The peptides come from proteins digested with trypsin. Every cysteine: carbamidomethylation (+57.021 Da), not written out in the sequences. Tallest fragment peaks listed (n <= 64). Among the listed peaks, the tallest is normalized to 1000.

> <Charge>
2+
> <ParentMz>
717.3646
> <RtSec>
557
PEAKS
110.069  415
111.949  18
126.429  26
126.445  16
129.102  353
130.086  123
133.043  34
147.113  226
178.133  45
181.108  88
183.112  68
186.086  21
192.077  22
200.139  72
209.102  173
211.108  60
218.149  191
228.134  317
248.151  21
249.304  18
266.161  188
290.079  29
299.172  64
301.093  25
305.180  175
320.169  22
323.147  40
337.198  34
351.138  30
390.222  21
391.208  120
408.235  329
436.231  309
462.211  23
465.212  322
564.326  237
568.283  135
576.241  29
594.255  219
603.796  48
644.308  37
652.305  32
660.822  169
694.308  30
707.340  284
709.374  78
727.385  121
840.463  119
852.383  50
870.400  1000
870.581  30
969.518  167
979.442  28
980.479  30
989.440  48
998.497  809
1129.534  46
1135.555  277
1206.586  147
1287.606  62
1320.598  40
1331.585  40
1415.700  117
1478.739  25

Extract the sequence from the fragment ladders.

The neutral mass calculated from the precursor m/z 717.3646 and charge 2+ is 1432.715 Da.

y ladder, starting at 19.018 for water plus a proton, read from the C-terminus:
y1 147.113: +128.095 = K
y2 218.149: +71.036 = A
y3 305.180: +87.031 = S
y4 465.212: +160.032 = C(+57.02)
y5 594.255: +129.043 = E
y6 707.340: +113.085 = L/I
y7 870.400: +163.060 = Y
y8 998.497: +128.097 = K
y9 1135.555: +137.058 = H
y10 1206.586: +71.031 = A
Taking the last y ion from MH+ leaves 227.14 = a gap that could be A + R, or L/I + N, or Q + V

b ladder from the N-terminus, baseline proton = 1.007:
b2 228.134: +227.127 = a gap that could be A + R, or L/I + N, or Q + V
b3 299.172: +71.038 = A
b4 436.231: +137.059 = H
b5 564.326: +128.095 = K
b6 727.385: +163.059 = Y
b7 840.463: +113.078 = L/I
b8 969.518: +129.055 = E
b9 1129.534: +160.016 = C(+57.02)
b11 1287.606: +158.072 = a gap that could be A + S, or G + T
Whole peptide (MH+, less water) minus the last b ion: 128.11 = K

These singly charged ions give only part of the sequence: [gap 227.127]AHKYLECSAK. I and L are not distinguished.

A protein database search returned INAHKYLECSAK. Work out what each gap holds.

Gap 227.127 -> IN (227.127)
Calculated mass 1432.713 Da; observed 1432.715 Da.

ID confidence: high
Assignments:
110.069	imm H
129.102	y1-H2O
130.086	y1-NH3
133.043	imm C(cam)
147.113	y1
181.108	internal-AH-CO
186.086	internal-NA
200.139	a2
209.102	internal-AH
211.108	b2-NH3
218.149	y2
228.134	b2
266.161	internal-HK
290.079	internal-EC
299.172	b3
305.180	y3
323.147	internal-NAH
337.198	internal-AHK
408.235	a4
436.231	b4
465.212	y4
564.326	b5
568.283	y9++
576.241	y5-H2O
594.255	y5
603.796	y10++
644.308	b11++
652.305	y11-NH3++
660.822	y11++
707.340	y6
709.374	b6-H2O
727.385	b6
840.463	b7
852.383	y7-H2O
870.400	y7
969.518	b8
980.479	y8-H2O
998.497	y8
1129.534	b9
1135.555	y9
1206.586	y10
1287.606	b11